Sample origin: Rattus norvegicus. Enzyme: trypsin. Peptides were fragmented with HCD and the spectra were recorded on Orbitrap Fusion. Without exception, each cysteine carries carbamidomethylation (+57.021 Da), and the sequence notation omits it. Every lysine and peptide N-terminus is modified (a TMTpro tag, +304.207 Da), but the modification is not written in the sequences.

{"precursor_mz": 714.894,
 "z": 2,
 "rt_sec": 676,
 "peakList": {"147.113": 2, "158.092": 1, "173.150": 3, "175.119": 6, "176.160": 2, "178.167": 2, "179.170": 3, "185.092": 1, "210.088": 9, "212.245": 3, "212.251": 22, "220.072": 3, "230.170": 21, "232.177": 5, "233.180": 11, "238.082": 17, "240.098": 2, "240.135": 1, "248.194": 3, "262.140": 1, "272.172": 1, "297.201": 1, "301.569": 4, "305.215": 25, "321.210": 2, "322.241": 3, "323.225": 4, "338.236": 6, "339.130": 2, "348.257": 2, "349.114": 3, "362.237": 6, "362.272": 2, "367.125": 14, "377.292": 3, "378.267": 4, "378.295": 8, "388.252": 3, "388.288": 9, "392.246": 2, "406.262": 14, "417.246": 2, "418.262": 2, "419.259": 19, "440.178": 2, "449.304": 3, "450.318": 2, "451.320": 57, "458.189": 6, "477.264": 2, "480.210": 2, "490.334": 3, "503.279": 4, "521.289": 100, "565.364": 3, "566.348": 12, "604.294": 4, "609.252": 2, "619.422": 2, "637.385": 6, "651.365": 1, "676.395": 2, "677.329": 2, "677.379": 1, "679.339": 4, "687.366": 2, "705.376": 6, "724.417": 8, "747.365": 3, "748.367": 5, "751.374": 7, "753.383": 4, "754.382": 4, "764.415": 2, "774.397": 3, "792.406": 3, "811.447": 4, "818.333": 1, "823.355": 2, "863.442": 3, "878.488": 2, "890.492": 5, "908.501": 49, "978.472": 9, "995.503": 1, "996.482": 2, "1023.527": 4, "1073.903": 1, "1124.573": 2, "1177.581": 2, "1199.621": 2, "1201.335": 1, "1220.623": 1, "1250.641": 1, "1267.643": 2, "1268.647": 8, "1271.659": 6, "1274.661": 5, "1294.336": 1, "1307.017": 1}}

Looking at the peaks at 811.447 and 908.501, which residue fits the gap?
A difference of 97.054 is observed; it matches proline (P), residue mass 97.053.

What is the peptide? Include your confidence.
TDPSSADK
Estimated probability: 0.99
Close rivals: -

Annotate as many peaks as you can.
451.320: y1 +K, 566.348: y2 +D, 637.385: y3 +A, 724.417: y4 +S, 811.447: y5 +S, 908.501: y6 +P, 1023.527: y7 +D, 406.262: b1 +T, 521.289: b2 +D, 705.376: b4 +PS, 792.406: b5 +S, 863.442: b6 +A, 978.472: b7 +D, 890.492: y6-H2O, 503.279: b2-H2O, 687.366: b4-H2O, 774.397: b5-H2O, 378.267: a1, 677.379: a4, 764.415: a5, 185.092: PS internal, 458.189: PSSAD internal, 305.215: cleaved tag

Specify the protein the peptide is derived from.
GrpE protein homolog 1, mitochondrial (Grpel1, P97576), residues 51 to 58.

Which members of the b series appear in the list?
b1, b2, b4, b5, b6 and b7.

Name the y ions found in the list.
y1, y2, y3, y4, y5, y6 and y7.

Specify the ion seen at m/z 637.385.
Peak m/z 637.385 -> y3: the last 3 residues (ADK), charge 1+.